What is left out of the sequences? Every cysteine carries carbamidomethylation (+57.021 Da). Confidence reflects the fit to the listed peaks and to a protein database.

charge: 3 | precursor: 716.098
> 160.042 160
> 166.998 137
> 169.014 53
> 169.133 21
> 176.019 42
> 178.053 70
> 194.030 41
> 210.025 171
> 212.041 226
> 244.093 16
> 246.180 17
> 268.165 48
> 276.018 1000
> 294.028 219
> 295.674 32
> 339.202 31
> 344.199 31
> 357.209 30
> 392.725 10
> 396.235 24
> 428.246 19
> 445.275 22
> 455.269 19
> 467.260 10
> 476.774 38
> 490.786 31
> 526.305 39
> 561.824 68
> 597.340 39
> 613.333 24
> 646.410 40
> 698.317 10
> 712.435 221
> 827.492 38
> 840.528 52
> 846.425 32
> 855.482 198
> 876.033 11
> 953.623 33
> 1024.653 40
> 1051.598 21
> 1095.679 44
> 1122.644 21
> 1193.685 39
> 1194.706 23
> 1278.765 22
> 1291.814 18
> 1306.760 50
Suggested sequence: AAPRPPPPAPVAALKPAVAQVK (confidence 99%)
Chemical formula: C100H168N28O24; Explained intensity: 36%; Species: Drosophila melanogaster; Precursor neutral mass: 2145.272 Da
Ion assignments:
mz,ion
246.180,y(2)
445.275,y(4)
712.435,y(7)
840.528,y(8)
953.623,y(9)
1024.653,y(10)
1095.679,y(11)
1291.814,y(13)
646.410,y(13)^2+
827.492,y(17)^2+
876.033,y(18)^2+
396.235,b(4)
295.674,b(6)^2+
344.199,b(7)^2+
392.725,b(8)^2+
855.482,b(9)
428.246,b(9)^2+
476.774,b(10)^2+
1051.598,b(11)
526.305,b(11)^2+
1122.644,b(12)
561.824,b(12)^2+
1193.685,b(13)
597.340,b(13)^2+
1306.760,b(14)
357.209,y(3)-17
1278.765,a(14)
268.165,internal-APV
339.202,internal-APVA
467.260,internal-PAVAQ

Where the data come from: Organism of origin: Drosophila melanogaster. Peptides were generated by digestion with trypsin. Mass spectrometer: Q Exactive.